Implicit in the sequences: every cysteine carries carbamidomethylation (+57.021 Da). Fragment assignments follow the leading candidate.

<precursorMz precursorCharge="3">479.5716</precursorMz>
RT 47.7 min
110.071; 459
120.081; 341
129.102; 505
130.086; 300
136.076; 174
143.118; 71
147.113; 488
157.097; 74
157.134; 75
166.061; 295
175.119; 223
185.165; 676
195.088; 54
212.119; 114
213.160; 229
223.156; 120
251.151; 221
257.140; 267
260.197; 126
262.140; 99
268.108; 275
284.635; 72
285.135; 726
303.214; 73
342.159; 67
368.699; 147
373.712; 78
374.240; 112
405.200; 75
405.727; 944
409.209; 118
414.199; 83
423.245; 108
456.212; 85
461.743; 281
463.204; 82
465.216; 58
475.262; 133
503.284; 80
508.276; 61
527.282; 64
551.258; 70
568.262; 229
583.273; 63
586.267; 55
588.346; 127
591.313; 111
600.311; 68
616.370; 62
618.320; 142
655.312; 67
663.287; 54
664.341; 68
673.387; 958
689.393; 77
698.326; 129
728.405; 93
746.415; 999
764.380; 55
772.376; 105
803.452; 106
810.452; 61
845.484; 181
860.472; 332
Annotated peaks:
y1 +K 147.113
y2 +D 262.140
y3 +F 409.209
y4 +V 508.276
y5 +M[Oxidation] 655.312
b4 586.267
b7 2+ +PVM[Oxidation] 465.216
y1-H2O 129.102
y1-NH3 130.086
y5-CH4SO 591.313
b3-H2O 405.200
b4-H2O 568.262
b4-H2O 2+ 284.635
b6-H2O 764.380
b7-H2O 2+ 456.212
immonium H 110.071
immonium F 120.081
immonium Y 136.076
ID: EHRYPVM[Oxidation]VFDK (0.99)
Mods: oxidation on M7
Formula: C65H97N17O18S
Explained intensity: 26%
Cleavages seen: 6 of 10
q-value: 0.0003
Neutral mass: 1435.693 Da
Order not shown by the fragments: E1-Y4, P5-V6
Likely also present: FHGLENLK/2 at m/z 479.26, with y2 260.197, b2 285.135, b3 342.159, y3 374.240, y4 503.284, y5 616.370, y6 673.387, b6 698.326

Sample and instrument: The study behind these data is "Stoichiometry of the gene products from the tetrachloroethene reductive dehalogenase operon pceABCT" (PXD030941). The sample was sourced from Dehalobacter restrictus. The digesting enzyme was trypsin. Which instrument and fragmentation? Orbitrap Exploris 480 and HCD.